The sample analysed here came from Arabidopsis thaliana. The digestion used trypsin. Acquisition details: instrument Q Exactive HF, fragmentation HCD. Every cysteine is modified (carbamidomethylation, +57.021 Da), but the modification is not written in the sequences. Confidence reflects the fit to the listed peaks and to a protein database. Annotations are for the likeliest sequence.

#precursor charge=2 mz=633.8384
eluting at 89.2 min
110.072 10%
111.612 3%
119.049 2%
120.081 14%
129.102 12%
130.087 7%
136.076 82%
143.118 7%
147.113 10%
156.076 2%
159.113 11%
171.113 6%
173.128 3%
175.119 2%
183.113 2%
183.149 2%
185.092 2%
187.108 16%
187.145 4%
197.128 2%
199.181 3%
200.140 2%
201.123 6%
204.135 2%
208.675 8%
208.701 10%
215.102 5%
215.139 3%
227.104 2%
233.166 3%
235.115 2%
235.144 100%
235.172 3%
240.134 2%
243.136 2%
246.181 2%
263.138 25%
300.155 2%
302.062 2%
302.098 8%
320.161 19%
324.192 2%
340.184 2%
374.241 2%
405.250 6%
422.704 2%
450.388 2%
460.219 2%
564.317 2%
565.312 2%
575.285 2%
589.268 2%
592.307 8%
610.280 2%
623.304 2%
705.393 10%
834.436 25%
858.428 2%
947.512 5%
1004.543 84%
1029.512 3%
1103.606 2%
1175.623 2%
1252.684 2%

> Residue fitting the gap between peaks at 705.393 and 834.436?
Subtraction gives 129.043, which matches the residue mass of glutamate (E) (129.043).

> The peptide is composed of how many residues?
10 residues.

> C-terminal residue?
Residue: lysine (K).

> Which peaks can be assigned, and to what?
147.113 y1 +K | 246.181 y2 +V | 374.241 y3 +Q | 592.307 y4 +W(diox) | 705.393 y5 +L | 834.436 y6 +E | 947.512 y7 +L | 1004.543 y8 +G | 1103.606 y9 +V | 263.138 b2 +YV | 320.161 b3 +G | 129.102 y1-H2O | 130.087 y1-NH3 | 575.285 y4-NH3 | 235.144 a2 | 143.118 GL-CO internal | 171.113 GL internal | 215.139 LE-CO internal | 243.136 LE internal | 300.155 GLE internal | 460.219 LW(diox)Q internal | 136.076 Imm-Y

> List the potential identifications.
YVGLELW(diox)QVK (prob. 0.90)

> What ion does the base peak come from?
m/z 235.144 is a2: the first 2 residues (YV), charge 1+, minus CO.

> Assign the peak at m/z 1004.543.
The identity of the m/z 1004.543 peak is y8: the last 8 residues (GLELWQVK), charge 1+.

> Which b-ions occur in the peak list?
b2 and b3.